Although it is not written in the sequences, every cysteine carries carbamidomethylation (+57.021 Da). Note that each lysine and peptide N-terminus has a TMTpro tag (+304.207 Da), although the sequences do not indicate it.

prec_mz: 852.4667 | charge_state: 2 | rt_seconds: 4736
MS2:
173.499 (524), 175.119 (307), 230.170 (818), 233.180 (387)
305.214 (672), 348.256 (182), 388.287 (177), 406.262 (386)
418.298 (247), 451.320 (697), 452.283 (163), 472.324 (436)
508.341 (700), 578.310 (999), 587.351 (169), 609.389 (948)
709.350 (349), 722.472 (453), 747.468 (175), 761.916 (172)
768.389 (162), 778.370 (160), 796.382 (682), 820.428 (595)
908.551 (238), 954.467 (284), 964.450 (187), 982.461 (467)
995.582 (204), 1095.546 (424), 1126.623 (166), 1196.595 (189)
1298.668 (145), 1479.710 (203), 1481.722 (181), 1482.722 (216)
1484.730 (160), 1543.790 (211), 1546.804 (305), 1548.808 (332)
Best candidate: TGDMSWLTGK
Confidence: 0.99
Modifications: only the fixed ones | Error: -1.2 ppm | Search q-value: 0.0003 | Protein match: Apoptosis-inducing factor 3 (Aifm3, D3ZF03) | Protein positions: 593-602 | Measured neutral mass: 1702.919 Da | Stretches of unproven order: G2-D3
Ions assigned: {"y_1": 451.320, "y_2": 508.341, "y_3": 609.389, "y_4": 722.472, "y_5": 908.551, "y_6": 995.582, "y_7": 1126.623, "y_9": 1298.668, "b_1": 406.262, "b_3": 578.310, "b_4": 709.350, "b_5": 796.382, "b_6": 982.461, "b_7": 1095.546, "b_8": 1196.595, "b_5-H2O": 778.370, "b_6-H2O": 964.450, "a_5": 768.389, "a_6": 954.467, "cleaved tag": 305.214}

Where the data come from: This one is from Rattus norvegicus. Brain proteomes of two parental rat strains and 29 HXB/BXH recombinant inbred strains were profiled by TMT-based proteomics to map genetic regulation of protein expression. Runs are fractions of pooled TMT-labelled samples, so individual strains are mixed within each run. The sample: material: whole brain. Digestion protease: trypsin. MS/MS on Orbitrap Fusion, fragmentation by HCD.